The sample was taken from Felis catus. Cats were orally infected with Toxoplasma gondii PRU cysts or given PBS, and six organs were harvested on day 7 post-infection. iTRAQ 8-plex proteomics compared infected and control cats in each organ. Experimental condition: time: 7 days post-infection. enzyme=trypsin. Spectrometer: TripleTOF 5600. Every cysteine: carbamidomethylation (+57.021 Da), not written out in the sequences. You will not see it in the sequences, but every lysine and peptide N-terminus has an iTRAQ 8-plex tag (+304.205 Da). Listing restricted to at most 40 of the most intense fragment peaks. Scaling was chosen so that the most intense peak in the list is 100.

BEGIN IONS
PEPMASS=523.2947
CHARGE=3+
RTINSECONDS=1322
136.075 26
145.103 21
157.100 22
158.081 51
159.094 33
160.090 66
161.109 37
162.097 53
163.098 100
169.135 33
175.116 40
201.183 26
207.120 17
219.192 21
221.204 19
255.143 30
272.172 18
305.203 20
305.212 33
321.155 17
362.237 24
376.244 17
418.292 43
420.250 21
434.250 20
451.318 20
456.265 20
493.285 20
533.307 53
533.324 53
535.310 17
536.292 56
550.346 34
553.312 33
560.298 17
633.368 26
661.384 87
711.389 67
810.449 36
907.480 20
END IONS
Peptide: LDQPVSAPPSPR
Conf.: 99%
Modifications: only the fixed ones; Calculated monoisotopic mass: 1566.8673 Da; Matched intensity: 38%; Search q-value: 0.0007; Organism: Felis catus; Measured neutral mass: 1566.862 Da; Order taken from the database: S6-A7, P9-S10
Peak annotations:
b3: 661.384
y7: 711.389
y5-NH3: 536.292
b2: 533.324
b1: 418.292
y1: 175.116
y8: 810.449
y5: 553.312
whole tag: 305.212
y2-NH3: 255.143
y4: 456.265
y2: 272.172